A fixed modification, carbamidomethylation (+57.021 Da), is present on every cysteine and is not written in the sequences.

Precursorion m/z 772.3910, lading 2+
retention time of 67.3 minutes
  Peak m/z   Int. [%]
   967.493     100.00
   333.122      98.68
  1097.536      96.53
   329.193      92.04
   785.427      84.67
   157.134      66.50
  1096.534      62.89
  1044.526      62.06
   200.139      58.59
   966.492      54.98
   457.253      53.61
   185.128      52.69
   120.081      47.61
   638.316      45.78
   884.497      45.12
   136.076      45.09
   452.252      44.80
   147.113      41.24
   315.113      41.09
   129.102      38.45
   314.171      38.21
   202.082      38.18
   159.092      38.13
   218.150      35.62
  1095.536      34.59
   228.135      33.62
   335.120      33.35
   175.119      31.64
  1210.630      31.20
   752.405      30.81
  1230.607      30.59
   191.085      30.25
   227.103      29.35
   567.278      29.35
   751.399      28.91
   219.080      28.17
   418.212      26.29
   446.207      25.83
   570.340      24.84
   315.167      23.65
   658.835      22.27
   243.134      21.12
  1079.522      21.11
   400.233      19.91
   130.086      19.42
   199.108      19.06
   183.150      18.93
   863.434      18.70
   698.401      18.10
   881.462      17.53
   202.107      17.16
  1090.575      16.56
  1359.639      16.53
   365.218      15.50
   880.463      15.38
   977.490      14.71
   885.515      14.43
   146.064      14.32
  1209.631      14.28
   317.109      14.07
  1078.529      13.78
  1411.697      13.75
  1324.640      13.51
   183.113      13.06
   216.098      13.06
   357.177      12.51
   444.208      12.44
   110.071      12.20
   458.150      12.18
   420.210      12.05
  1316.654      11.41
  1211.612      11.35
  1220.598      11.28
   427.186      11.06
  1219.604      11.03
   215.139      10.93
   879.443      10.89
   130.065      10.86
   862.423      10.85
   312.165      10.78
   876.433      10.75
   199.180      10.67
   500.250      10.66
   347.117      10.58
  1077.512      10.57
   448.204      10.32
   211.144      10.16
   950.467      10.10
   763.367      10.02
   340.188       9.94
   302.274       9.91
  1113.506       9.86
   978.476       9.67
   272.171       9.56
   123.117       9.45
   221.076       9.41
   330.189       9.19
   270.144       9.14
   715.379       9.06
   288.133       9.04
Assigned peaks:
175.119 y1
329.193 y3
400.233 y4
457.253 y5
570.340 y6
698.401 y7
785.427 y8
884.497 y9
1044.526 y10
1230.607 y11
1359.639 y12
185.128 b2
314.171 b3
500.250 b4
312.165 y3-NH3
157.134 a2
315.167 VSQ internal
159.092 imm(W)
Peptide: AIEWCVSQLGAPGR (0.99)
Formula: C67H106N20O20S | Calculated mass: 1542.7613 Da | Mass error: +4.0 ppm | Matched intensity: 27% | Bonds covered: 11 of 13 | Source protein: Decarboxylase family protein, lysine decarboxylase (Esi_0013_0133, D8LEB8) | Species: Ectocarpus siliculosus | Observed mass: 1542.767 Da | Residues the ladder does not order: A1-I2, P12-G13
Looks chimeric with: MSNLESQLADSFAK (2+, m/z 770.87): y1 147.113, y2 218.150, b2 219.080, b3 333.122, y3 365.218, b4 446.207, y4 452.252, y5 567.278, y6 638.316, y7 751.399, y9 966.492, y10 1095.536

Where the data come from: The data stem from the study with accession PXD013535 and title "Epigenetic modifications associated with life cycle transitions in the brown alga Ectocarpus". The sample analysed here came from Ectocarpus siliculosus. For digestion, trypsin was used. Instrument: Q Exactive HF-X (fragmentation by HCD).